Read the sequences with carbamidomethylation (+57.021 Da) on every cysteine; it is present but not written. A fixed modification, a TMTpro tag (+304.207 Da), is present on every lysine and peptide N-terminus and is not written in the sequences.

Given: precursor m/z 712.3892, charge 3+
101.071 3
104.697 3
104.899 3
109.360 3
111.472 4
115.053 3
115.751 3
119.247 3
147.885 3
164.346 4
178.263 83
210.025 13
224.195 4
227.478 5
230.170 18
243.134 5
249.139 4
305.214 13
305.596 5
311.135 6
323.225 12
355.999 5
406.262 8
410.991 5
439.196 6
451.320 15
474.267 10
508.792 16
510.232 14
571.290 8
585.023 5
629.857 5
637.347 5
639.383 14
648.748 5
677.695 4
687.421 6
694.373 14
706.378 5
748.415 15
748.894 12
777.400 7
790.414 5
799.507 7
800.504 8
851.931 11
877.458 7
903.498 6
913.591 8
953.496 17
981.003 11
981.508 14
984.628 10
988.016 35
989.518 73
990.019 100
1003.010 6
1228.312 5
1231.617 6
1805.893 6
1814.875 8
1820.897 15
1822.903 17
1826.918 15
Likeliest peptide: TLNDELEIIEGMK with a sodium ion in place of a proton (+21.982 Da) (unlocalised) (possible)
Observed mass: 2134.146 Da
Peak annotations:
101.071 3 ?
104.697 3 ?
104.899 3 ?
109.360 3 ?
111.472 4 ?
115.053 3 ?
115.751 3 ?
119.247 3 ?
147.885 3 ?
164.346 4 ?
178.263 83 ?
210.025 13 ?
224.195 4 ?
227.478 5 ?
230.170 18 ?
243.134 5 ?
249.139 4 ?
305.214 13 intact tag
305.596 5 ?
311.135 6 ?
323.225 12 ?
355.999 5 ?
406.262 8 b(1)
410.991 5 ?
439.196 6 ?
451.320 15 y(1)
474.267 10 ?
508.792 16 y(6)^2
510.232 14 ?
571.290 8 ?
585.023 5 ?
629.857 5 y(8)^2
637.347 5 ?
639.383 14 y(3)
648.748 5 ?
677.695 4 ?
687.421 6 ?
694.373 14 y(9)^2
706.378 5 prec-18^3
748.415 15 b(4)
748.894 12 ?
777.400 7 ?
790.414 5 y(4)
799.507 7 ?
800.504 8 ?
851.931 11 ?
877.458 7 b(5)
903.498 6 y(5)
913.591 8 ?
953.496 17 ?
981.003 11 ?
981.508 14 ?
984.628 10 ?
988.016 35 ?
989.518 73 ?
990.019 100 ?
1003.010 6 ?
1228.312 5 ?
1231.617 6 ?
1805.893 6 ?
1814.875 8 ?
1820.897 15 ?
1822.903 17 ?
1826.918 15 ?

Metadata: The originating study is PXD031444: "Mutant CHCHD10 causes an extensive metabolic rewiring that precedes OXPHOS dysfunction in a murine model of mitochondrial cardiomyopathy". Species: Mus musculus. Recorded for this sample: material: heart. Peptides were generated by digestion with trypsin. Recorded with HCD fragmentation (instrument: Orbitrap Fusion Lumos).